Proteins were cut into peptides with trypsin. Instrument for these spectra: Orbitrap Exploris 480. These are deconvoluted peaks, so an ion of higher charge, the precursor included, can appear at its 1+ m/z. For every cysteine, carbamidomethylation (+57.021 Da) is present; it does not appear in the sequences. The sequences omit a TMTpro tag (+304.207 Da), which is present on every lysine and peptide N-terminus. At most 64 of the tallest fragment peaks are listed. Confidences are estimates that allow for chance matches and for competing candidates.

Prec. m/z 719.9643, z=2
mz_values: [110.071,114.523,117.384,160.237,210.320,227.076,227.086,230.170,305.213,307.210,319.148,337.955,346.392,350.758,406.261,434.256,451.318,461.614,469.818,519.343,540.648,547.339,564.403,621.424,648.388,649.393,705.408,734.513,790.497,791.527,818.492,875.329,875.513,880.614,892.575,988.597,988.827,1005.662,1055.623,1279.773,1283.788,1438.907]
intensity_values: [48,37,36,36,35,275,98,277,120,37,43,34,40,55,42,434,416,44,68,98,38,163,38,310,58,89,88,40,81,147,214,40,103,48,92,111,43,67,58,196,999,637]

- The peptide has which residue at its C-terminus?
  K (lysine).

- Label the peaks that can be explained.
  451.318: y1, 564.403: y2, 621.424: y3, 734.513: y4, 791.527: y5, 892.575: y6, 1005.662: y7, 434.256: b1, 547.339: b2, 648.388: b3, 705.408: b4, 818.492: b5, 875.513: b6, 988.597: b7, 406.261: a1, 519.343: a2, 790.497: a5, 1438.907: precursor, 305.213: whole tag

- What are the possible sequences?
  EITGLGLK
Confidence: 0.90
Could also be: n/a

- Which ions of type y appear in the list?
  y1, y2, y3, y4, y5, y6 and y7.

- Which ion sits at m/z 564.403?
  The identity of the m/z 564.403 peak is y2: the last 2 residues (LK), charge 1+.

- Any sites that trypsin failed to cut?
  None.